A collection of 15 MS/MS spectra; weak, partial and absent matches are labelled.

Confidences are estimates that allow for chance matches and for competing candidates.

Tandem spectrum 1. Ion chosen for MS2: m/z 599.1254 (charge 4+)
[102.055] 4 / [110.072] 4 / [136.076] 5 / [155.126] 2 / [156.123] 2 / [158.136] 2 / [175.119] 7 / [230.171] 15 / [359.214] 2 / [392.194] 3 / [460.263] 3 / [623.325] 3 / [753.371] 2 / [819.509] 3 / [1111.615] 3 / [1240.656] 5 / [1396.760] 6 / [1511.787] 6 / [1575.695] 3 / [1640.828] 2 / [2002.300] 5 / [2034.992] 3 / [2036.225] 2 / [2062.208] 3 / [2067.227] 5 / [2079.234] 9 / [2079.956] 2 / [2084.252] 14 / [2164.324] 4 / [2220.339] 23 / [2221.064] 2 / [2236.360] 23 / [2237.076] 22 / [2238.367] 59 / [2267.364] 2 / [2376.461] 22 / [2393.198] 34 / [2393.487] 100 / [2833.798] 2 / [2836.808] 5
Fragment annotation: no assignments
Possible sequences: no reliable match

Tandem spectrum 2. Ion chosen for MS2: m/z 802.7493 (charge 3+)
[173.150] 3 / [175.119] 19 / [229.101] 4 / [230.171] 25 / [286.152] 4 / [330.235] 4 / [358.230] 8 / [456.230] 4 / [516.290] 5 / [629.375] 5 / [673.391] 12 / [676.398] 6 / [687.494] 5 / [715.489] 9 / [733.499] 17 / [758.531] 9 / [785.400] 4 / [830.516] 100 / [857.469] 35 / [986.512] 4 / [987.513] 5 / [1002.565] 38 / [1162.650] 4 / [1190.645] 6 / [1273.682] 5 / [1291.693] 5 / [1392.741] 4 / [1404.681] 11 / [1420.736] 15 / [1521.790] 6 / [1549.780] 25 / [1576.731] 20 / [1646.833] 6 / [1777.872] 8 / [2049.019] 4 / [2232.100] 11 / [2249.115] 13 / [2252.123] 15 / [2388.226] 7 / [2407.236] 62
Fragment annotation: no assignments
Possible sequences: no reliable match

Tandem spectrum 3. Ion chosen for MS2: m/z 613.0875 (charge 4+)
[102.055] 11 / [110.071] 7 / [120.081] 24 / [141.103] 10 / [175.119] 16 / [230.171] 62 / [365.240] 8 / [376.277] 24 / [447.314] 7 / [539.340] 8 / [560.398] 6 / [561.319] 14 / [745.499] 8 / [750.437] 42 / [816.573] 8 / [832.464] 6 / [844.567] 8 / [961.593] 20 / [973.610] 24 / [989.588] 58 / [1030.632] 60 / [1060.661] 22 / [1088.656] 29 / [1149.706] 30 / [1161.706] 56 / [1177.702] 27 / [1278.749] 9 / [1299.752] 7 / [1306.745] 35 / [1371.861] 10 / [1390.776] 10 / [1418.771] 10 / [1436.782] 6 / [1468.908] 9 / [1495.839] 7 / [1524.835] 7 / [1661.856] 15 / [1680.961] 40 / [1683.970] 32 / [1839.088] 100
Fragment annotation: no assignments
Possible sequences: no reliable match

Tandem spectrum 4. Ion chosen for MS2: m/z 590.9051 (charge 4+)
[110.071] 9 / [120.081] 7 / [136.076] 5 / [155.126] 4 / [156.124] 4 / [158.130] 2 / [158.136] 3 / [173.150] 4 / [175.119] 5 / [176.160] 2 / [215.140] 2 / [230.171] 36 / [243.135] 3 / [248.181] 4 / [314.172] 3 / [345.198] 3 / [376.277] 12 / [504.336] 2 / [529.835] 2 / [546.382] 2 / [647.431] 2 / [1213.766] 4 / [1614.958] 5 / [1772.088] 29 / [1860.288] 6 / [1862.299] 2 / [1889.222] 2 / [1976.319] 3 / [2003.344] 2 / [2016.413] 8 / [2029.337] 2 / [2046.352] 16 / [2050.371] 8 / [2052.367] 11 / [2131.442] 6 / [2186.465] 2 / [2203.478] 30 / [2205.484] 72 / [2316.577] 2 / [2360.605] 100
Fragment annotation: no assignments
Possible sequences: unassigned

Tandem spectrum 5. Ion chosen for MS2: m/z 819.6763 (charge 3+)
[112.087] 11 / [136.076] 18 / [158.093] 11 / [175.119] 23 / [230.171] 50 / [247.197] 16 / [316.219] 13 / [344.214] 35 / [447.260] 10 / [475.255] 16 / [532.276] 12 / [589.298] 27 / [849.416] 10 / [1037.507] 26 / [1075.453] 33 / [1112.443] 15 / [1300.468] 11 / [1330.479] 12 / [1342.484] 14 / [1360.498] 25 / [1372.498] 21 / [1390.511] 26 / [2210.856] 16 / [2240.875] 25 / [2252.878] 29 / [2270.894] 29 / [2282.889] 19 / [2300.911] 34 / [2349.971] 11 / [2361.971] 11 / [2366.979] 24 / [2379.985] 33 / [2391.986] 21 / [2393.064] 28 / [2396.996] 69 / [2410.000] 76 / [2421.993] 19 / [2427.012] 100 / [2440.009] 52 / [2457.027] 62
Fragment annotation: no assignments
Possible sequences: unknown

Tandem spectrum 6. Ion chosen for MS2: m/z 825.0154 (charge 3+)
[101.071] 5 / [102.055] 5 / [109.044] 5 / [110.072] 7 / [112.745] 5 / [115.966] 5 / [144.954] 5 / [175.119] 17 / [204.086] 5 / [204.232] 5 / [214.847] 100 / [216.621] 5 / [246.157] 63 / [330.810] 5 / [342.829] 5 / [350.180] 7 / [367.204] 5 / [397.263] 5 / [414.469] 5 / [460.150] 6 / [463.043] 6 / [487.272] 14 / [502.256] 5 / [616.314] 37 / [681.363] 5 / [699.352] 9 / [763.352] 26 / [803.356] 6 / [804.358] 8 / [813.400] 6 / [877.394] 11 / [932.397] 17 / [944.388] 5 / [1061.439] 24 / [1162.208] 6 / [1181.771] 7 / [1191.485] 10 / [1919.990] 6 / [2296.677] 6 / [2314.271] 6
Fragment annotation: no assignments
Possible sequences: unidentified

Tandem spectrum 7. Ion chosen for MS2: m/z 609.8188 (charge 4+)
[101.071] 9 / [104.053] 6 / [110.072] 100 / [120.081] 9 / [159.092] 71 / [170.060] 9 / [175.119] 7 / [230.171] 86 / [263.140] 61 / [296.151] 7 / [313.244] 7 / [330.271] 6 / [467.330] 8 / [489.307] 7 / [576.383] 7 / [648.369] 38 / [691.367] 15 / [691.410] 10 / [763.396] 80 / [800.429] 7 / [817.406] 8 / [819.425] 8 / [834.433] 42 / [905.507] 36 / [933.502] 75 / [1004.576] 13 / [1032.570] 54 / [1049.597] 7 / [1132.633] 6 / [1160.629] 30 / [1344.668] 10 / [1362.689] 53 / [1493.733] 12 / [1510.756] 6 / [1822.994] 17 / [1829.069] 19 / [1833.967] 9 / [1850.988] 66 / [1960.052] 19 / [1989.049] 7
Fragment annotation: no assignments
Possible sequences: unknown

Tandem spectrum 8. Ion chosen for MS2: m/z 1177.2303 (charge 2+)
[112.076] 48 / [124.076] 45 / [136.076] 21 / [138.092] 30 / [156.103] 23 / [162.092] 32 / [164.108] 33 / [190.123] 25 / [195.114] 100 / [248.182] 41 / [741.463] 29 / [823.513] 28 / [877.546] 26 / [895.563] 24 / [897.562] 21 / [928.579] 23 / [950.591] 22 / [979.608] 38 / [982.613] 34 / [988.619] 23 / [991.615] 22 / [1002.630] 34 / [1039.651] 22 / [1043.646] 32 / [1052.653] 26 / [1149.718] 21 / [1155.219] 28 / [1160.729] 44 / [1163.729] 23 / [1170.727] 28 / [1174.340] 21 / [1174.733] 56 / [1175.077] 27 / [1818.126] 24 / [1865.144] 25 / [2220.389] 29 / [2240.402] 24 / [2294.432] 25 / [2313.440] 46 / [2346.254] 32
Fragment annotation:
741.463: y(6)
895.563: y(8) +PG
877.546: y(8)-H2O
1865.144: b(16)-NH3
Possible sequences:
#1 (+229.16)-GLIGRRPAPPLTPGRLPSIR (low, 60%)

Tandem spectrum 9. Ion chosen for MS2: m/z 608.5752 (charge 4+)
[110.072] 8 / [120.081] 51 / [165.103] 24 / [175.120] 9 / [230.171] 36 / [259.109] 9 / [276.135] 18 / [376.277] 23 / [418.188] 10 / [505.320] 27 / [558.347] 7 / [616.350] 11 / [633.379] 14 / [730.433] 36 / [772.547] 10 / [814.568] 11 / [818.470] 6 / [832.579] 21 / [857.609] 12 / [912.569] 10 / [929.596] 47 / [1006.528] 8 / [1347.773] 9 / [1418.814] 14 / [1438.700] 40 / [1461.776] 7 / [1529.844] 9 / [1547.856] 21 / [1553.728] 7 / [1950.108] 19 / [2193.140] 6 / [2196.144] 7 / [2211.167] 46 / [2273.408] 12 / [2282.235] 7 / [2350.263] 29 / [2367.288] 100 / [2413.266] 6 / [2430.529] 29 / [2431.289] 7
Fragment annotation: no assignments
Possible sequences: unidentified

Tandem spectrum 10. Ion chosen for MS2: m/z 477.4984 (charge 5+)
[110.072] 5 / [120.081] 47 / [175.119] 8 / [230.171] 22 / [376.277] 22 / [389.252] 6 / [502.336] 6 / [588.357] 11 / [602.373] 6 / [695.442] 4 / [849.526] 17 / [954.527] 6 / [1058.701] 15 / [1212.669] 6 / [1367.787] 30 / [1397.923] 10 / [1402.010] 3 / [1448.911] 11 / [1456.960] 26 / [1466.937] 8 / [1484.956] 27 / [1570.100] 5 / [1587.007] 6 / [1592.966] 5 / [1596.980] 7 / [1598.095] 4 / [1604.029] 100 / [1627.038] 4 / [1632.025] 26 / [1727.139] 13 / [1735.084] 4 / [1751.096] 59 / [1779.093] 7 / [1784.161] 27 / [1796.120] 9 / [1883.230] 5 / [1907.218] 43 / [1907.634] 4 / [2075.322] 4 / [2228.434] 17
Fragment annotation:
376.277: y(1) +K(+229.16)
1397.923: b(6)
1484.956: b(7) +S
1632.025: b(8) +F
1779.093: b(9) +F
588.357: y(3)-NH3
1466.937: b(7)-H2O
1456.960: a(7)
1604.029: a(8)
1751.096: a(9)
120.081: immonium F
230.171: cleaved tag
Possible sequences:
#1 (+229.16)-K(+229.16)RPK(+229.16)AESFFQTK(+229.16) (fairly high, 85%)
Elemental formula: C99[13C]16H187N23[15N]4O26
Matched intensity: 57%
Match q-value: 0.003
Species: Homo sapiens
Order taken from the database: K1-E6, Q10-T11

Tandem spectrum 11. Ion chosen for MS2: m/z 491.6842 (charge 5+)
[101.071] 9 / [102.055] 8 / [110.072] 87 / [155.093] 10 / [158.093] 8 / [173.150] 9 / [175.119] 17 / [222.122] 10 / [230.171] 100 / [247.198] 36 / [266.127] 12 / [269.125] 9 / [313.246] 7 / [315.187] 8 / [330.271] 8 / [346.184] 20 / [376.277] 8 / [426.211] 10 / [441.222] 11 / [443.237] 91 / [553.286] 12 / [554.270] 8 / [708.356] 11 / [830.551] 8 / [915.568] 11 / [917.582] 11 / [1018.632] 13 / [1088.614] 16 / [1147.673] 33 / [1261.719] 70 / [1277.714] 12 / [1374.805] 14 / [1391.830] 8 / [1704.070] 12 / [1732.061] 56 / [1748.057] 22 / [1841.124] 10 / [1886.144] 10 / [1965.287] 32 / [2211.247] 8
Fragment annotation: no assignments
Possible sequences: none found

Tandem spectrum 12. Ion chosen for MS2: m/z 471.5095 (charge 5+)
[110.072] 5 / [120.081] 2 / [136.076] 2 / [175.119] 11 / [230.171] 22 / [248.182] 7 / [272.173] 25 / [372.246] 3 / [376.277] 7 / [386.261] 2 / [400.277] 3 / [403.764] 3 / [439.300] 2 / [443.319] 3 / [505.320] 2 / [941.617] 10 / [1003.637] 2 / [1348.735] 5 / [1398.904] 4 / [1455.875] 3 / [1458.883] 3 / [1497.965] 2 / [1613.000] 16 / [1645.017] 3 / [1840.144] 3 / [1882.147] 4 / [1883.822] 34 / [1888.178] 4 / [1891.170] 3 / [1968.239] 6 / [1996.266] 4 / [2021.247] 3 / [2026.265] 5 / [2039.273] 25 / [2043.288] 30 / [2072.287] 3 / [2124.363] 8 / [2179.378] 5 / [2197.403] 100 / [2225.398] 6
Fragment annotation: no assignments
Possible sequences: no reliable match

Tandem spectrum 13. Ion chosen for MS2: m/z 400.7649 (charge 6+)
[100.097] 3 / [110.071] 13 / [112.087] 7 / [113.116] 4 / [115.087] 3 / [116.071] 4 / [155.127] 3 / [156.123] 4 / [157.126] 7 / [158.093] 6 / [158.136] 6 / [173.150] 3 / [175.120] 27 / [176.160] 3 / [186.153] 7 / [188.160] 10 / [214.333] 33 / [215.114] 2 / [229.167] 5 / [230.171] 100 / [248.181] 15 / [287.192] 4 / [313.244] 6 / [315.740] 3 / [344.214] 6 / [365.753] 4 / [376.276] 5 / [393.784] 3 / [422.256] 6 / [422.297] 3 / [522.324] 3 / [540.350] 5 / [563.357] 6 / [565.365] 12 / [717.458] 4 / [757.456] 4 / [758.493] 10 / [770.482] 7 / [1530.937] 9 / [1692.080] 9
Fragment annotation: no assignments
Possible sequences: none found

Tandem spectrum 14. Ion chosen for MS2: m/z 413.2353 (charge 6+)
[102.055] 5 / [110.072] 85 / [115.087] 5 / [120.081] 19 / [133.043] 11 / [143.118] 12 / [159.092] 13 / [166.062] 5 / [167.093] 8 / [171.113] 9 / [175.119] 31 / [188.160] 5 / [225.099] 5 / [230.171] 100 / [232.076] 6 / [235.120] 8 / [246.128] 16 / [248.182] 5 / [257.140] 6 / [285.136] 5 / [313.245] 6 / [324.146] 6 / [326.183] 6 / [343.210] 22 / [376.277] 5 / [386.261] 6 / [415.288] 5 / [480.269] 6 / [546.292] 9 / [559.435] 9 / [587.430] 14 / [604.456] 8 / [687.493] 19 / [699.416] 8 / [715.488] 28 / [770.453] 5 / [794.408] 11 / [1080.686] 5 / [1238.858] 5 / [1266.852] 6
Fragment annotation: no assignments
Possible sequences: none found

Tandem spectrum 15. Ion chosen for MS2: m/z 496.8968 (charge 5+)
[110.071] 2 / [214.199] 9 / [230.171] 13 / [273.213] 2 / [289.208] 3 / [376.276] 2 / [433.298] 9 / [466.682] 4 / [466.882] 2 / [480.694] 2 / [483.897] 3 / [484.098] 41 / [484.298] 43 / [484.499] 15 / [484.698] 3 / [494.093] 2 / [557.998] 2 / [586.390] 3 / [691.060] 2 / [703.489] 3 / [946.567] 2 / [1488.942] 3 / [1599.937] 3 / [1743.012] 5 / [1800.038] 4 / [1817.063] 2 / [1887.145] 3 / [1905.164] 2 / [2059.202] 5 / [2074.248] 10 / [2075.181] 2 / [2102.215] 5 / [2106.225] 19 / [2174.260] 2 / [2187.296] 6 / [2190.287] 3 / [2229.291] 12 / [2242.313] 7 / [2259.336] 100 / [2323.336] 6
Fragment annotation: no assignments
Possible sequences: no reliable match

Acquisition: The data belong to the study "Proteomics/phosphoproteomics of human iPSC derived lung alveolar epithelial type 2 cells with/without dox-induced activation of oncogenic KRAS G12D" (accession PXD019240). Sample from Homo sapiens. Human iPSC-derived alveolar epithelial type 2 cells (iAEC2s) engineered with a doxycycline-inducible oncogenic KRAS G12D cassette were used to model the earliest events of lung adenocarcinoma initiation. Dox-exposed and vehicle-exposed cells were compared by TMT-labelled deep proteomics and phosphoproteomics; all eight samples were pooled in one TMT set, so every run holds both conditions. Protease used: trypsin. Measurements were performed with Q Exactive HF-X as the instrument. The peak lists were processed by MaxQuant, which moves fragments of known charge to their 1+ m/z.